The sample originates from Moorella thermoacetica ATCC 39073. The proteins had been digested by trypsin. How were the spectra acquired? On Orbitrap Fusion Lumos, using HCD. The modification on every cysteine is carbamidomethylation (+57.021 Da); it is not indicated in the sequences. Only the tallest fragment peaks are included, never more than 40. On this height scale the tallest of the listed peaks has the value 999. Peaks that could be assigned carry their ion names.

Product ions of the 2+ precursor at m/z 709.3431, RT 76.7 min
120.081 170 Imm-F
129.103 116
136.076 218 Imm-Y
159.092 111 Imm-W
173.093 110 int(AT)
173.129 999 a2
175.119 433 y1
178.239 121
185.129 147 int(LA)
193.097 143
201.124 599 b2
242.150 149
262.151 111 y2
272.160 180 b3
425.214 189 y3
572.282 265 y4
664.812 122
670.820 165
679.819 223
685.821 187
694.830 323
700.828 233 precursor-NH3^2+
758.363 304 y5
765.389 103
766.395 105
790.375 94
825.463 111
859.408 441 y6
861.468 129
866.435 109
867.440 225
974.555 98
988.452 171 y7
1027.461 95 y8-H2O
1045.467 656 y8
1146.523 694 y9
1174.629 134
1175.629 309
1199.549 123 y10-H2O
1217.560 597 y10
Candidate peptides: {"SLATGETWFYSR": "firm"}
Mods: none
Calculated monoisotopic mass: 1416.6674 Da
Share of listed intensity explained: 70%
Cleavages seen: 10 of 11
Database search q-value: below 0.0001
Neutral mass: 1416.672 Da